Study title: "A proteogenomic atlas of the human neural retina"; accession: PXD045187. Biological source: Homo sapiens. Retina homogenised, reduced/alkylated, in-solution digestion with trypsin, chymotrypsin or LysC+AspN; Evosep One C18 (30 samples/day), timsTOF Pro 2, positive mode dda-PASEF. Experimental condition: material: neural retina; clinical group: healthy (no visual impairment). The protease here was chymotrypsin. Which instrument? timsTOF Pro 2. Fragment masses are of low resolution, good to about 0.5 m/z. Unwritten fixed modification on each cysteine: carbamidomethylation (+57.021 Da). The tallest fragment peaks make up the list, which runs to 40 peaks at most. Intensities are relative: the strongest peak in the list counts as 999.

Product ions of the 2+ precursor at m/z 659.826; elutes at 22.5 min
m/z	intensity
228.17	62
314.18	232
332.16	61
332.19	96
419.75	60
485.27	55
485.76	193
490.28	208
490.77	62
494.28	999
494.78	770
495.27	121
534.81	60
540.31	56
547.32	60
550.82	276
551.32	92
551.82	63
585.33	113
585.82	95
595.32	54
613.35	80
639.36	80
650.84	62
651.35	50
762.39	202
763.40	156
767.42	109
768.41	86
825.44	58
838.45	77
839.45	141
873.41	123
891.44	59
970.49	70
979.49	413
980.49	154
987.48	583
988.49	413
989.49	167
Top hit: MSLPQGEKVQAM
Estimated probability: 0.90
Elemental formula: C55H95N15O18S2
Explained intensity: 47%
Bonds covered: 3 of 11
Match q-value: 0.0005
From protein: Glutamine synthetase (GLUL, P15104)
Residues: 18-29
Protein's organism: Homo sapiens
Specificity: one end was not made by the enzyme
Residues the ladder does not order: M1-S2, P4-Q5, G6-M12
Annotation: b3-H2O (314.18) | b3 (332.19) | y9-H2O 2+ (485.27) | y9 2+ (494.28) | b5-NH3 (540.31) | y10 2+ (550.82) | b11 2+ or y11-H2O 2+ (585.33) | precursor-H2O 2+ (650.84) | y7 (762.39) | y8-NH3 (873.41) | y9 (987.48) | y9 M+1 (988.49)